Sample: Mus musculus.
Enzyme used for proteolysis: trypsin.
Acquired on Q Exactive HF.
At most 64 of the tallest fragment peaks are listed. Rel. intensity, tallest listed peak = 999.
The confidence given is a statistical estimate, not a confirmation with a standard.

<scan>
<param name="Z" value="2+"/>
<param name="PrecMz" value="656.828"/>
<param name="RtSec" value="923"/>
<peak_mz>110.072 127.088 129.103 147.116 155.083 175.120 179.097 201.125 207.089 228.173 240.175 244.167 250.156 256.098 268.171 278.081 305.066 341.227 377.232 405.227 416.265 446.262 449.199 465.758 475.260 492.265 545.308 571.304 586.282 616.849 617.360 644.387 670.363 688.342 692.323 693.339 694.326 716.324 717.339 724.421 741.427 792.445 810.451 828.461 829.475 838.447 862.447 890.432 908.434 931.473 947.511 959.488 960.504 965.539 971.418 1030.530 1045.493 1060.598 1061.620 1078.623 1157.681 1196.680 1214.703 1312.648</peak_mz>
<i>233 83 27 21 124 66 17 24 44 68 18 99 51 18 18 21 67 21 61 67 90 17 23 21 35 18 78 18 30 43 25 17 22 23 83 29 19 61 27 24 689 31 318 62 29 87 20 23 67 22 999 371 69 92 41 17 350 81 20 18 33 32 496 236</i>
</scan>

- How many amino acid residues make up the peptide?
  Residue count: 11.

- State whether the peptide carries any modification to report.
  Yes. On the peptide: phosphorylation on S5.

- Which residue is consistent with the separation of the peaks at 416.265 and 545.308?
  Delta = 129.043; match: glutamate (E) (residue mass 129.043).

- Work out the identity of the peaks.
  175.12 -> y1 +R; 416.27 -> y3 +LQ; 545.31 -> y4 +E; 741.43 -> y6 +PV; 908.43 -> y7 +S[+79.9663]; 1045.49 -> y8 +H; 155.08 -> b2 +GP; 268.17 -> b3 +I; 405.23 -> b4 +H; 449.20 -> b8++; 810.45 -> y7-H3PO4; 947.51 -> y8-H3PO4; 1060.60 -> y9-H3PO4; 250.16 -> b3-H2O; 571.30 -> b6-H3PO4; 127.09 -> a2; 240.18 -> a3; 377.23 -> a4; 1312.65 -> p; 305.07 -> int HS[+79.9663]; 110.07 -> H immonium

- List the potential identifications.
  GPIHS[+79.9663]PVELQR
Reliability: 99%
Competing matches: nothing close

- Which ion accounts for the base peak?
  Peak m/z 947.511 -> y8-H3PO4: the last 8 residues (HSPVELQR), charge 1+ after loss of phosphoric acid.

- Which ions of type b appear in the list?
  b2, b3, b4 and b8.